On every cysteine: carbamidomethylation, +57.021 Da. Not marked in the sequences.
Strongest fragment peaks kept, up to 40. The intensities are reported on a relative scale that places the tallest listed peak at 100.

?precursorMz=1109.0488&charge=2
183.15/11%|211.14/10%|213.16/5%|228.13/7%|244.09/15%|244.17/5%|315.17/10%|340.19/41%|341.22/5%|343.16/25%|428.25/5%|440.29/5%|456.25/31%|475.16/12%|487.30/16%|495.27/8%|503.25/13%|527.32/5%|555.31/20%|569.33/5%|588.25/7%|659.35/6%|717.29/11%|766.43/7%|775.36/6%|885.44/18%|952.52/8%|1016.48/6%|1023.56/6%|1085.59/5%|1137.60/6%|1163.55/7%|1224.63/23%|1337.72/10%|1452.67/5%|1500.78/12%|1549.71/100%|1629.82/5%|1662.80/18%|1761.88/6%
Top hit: DAGVLVLPGTMFMPEGDLAGAR
Estimated probability: 0.90
Also possible: none found
Molecular formula: C97H157N25O30S2
Precursor error: -6.3 ppm
Share of listed intensity explained: 63%
Observed mass: 2216.083 Da
Explained peaks: y5 (487.30), y7 (659.35), y9 (885.44), y10 (1016.48), y11 (1163.55), y14 (1452.67), y15 (1549.71), y15 2+ (775.36), y16 (1662.80), y17 (1761.88), b3 (244.09), b4 (343.16), b5 (456.25), b6 (555.31), a4 (315.17), a5 (428.25), a6 (527.32), int(LP-CO) (183.15), int(LP) (211.14), int(VL) (213.16), int(AGV) (228.13)

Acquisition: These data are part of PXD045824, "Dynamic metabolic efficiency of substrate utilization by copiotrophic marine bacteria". Species in the dataset: Alteromonas macleodii and Ruegeria pomeroyi DSS-3. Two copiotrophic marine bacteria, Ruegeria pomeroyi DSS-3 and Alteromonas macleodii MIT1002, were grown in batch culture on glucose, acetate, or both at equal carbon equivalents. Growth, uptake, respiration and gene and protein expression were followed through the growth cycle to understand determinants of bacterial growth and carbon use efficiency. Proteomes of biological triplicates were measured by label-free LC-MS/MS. Experimental condition: strain: DSS-3; material: cells; medium: acetate. Enzymatic digestion was performed using trypsin. Acquisition was done on Orbitrap Fusion.